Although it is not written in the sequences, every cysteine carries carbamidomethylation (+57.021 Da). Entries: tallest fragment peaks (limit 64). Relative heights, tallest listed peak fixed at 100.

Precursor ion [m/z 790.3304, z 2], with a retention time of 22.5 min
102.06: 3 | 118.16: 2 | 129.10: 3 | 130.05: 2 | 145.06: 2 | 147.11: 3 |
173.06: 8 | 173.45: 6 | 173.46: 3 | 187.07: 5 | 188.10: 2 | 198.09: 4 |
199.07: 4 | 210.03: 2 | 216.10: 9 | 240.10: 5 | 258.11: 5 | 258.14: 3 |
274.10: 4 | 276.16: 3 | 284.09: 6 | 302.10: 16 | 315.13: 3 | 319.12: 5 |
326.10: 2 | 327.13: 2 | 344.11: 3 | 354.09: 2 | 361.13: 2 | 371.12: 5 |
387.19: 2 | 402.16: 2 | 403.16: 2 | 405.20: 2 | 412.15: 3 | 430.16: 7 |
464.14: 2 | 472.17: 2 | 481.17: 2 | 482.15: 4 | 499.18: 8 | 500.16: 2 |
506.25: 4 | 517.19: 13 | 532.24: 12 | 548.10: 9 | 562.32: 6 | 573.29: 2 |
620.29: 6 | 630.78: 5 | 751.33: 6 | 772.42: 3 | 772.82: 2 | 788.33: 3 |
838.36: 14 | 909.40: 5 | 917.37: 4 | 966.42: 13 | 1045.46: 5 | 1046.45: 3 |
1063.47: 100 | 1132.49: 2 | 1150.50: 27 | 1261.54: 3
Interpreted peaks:
y1 +K	147.11
y2 +E	276.16
y3 +E	405.20
y4 +T	506.25
y5 +N	620.29
y6 +M	751.33
y7 +S	838.36
y8 +A	909.40
y9 +G	966.42
y10 +P	1063.47
y10++	532.24
y11 +S	1150.50
b2 +DG	173.06
b3 +E	302.10
b4 +Q	430.16
b5 +S	517.19
y1-H2O	129.10
y2-H2O	258.14
y3-H2O	387.19
y10-H2O	1045.46
y10-NH3	1046.45
y11-H2O	1132.49
y12-NH3	1261.54
y12-H2O++	630.78
b3-H2O	284.09
b4-H2O	412.15
b5-H2O	499.18
b5-NH3	500.16
a2	145.06
a3	274.10
a4	402.16
int GE	187.07
int QS-CO	188.10
int QS-H2O	198.09
int QS	216.10
int EQ-H2O	240.10
int EQ	258.11
int GEQ	315.13
imm. E	102.06
Leading candidate: DGEQSPGASMNTEEK, very high
Mods: none; Calculated monoisotopic mass: 1578.6468 Da; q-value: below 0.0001; Observed mass: 1578.646 Da; Stretches of unproven order: D1-G2

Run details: The study's record names Sulfurospirillum multivorans and Sulfurospirillum cavolei NBRC 109482. Sample conditions: material: cells; extract: crude extract, short SDS gel cleanup. Proteins were subjected to digestion with trypsin. How were the spectra acquired? On Orbitrap Fusion, using HCD.